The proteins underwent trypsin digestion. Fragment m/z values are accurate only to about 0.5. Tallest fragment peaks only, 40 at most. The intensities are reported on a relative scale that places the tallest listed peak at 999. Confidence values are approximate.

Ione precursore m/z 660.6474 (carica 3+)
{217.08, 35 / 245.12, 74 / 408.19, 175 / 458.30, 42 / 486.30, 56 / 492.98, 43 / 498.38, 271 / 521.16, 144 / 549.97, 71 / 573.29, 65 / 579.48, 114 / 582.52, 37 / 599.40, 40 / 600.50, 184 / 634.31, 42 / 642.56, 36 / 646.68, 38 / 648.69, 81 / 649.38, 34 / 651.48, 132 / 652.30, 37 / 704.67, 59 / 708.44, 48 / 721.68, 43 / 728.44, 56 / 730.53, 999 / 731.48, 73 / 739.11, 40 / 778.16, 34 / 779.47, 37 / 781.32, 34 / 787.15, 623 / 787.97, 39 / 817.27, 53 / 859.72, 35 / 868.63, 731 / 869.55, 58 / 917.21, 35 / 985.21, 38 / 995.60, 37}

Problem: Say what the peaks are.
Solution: 217.08: a2+; 245.12: b2+; 408.19: b3+; 458.30: y3+; 492.98: y7++; 521.16: b4+; 549.97: y8++; 579.48: y13+++; 600.50: y9++; 634.31: b5-H2O+; 708.44: y5+; 730.53: y11++; 781.32: b6+; 787.15: y12++; 868.63: y13++

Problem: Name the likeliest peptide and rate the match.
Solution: DEYLMETNYLHIWPR (confidence 99%)

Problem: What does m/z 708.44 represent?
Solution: m/z: 708.44 | Ion: y5+ | Description: the last 5 residues (HIWPR), charge 1+